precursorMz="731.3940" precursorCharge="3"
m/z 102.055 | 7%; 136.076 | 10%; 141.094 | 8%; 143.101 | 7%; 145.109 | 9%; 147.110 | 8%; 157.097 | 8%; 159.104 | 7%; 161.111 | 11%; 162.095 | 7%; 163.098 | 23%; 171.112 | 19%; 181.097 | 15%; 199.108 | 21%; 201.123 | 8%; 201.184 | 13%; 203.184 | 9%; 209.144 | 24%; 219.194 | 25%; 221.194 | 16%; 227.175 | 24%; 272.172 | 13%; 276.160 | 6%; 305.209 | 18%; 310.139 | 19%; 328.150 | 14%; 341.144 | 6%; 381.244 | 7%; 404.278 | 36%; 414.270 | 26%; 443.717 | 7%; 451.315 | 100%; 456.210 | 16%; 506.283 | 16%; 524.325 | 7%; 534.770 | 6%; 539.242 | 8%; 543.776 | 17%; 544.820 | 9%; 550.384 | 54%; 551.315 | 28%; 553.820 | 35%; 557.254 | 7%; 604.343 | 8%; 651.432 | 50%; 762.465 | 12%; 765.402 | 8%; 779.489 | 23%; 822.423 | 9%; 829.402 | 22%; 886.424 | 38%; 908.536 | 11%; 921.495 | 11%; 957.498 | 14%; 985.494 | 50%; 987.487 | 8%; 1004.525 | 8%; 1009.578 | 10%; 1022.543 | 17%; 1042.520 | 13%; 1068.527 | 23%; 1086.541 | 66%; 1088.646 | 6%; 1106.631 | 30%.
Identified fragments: y1 +K[+304.2054] 451.315, y2 +V 550.384, y3 +T 651.432, y4 +Q 779.489, y5 +E 908.536, y6 +T 1009.578, y7 +P 1106.631, y7^2+ 553.820, y8^2+ +T 604.343, b1 +[+304.2054]-V 404.278, b2 +M[+15.9949] 551.315, b4 +YD 829.402, b5 +G 886.424, b6 +V 985.494, b7 +T 1086.541, y4-NH3 762.465, y4-H2O^2+ 381.244, b4-CH4SO 765.402, b5-CH4SO 822.423, b6-CH4SO 921.495, b7-CH4SO 1022.543, b7-H2O 1068.527, a6 957.498, int. GV 157.097, int. TP-CO 171.112, int. TP-H2O 181.097, int. TP 199.108, int. VT 201.123, int. PTE-H2O 310.139, int. PTE 328.150, int. PTEQ 456.210, int. PTEQT 557.254, imm. E 102.055, imm. Y 136.076, whole tag 305.209
Rank 1: [+304.2054]-VM[+15.9949]YDGVTPTEQTVK[+304.2054], firm, 99%
Elemental formula: C82[13C]14H158N22[15N]2O31S | Precursor mass error: -2.5 ppm | Share of listed intensity explained: 70% | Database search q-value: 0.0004 | Protein match: EGF-like calcium-binding domain-containing protein (PTTT1_LOCUS3895, A0A8J9RZS3) | Location: 236-249 | Species: Phaeodactylum tricornutum

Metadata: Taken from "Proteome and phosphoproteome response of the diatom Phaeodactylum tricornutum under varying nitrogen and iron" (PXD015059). Species: Phaeodactylum tricornutum. Recorded for this sample: material: cells. Protease: trypsin. The data come from LTQ Orbitrap Velos.